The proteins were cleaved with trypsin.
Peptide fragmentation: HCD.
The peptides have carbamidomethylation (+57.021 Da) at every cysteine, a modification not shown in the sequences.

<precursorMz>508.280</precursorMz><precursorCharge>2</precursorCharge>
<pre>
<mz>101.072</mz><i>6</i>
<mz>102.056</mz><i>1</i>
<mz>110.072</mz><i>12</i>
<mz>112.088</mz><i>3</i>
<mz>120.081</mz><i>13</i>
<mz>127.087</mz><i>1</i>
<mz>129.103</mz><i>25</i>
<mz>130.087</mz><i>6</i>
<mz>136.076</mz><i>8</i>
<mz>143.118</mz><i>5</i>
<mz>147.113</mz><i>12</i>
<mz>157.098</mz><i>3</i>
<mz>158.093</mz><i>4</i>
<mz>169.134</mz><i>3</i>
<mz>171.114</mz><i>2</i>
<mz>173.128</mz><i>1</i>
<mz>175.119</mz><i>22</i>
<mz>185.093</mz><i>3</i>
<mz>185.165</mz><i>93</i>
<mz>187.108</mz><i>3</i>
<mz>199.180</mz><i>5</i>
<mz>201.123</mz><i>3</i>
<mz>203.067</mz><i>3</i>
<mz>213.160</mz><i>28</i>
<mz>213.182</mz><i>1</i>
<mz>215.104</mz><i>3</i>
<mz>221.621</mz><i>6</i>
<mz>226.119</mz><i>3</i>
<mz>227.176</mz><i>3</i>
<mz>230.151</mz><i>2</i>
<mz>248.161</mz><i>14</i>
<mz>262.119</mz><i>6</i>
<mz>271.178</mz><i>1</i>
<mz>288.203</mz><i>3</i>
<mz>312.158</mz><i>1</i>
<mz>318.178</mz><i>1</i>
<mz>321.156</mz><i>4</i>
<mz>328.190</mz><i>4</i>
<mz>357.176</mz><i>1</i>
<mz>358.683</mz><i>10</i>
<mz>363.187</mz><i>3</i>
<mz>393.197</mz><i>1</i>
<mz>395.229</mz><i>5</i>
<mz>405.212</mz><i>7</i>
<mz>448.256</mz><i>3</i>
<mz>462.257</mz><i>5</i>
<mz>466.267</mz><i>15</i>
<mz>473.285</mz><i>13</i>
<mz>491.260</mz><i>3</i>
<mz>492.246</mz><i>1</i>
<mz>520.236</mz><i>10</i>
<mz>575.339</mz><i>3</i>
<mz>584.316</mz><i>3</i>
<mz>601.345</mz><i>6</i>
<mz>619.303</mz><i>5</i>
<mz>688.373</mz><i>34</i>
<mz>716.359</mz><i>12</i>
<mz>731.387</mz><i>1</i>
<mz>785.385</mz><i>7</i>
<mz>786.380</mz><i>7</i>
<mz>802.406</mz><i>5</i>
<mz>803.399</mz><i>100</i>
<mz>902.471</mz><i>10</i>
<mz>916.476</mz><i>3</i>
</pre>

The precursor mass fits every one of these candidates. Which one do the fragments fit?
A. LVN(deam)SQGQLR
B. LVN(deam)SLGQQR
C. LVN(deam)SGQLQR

A, sequence LVN(deam)SQGQLR. Counting the matched b and y ions gives 9 for A, 7 for B and 7 for C.

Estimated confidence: 0.99
Ion assignments: 101.07 imm(Q), 112.09 imm(R-NH3), 158.09 y1-NH3+, 175.12 y1+, 185.17 a2+, 187.11 internal-VN(deam)-CO, 203.07 internal-N(deam)S, 213.16 b2+, 215.10 internal-VN(deam), 271.18 y2-NH3+, 288.20 y2+, 328.19 b3+, 393.20 y7-H2O++, 473.29 y4+, 584.32 y5-NH3+, 601.35 y5+, 688.37 y6+, 785.39 y7-H2O+, 786.38 y7-NH3+, 803.40 y7+, 902.47 y8+
Probable co-eluting peptide: VLSPVDSGNK, charge 2, m/z 508.27; its peaks: 147.11 y1+, 318.18 y3+, 405.21 y4+, 520.24 y5+, 619.30 y6+, 716.36 y7+, 916.48 y9+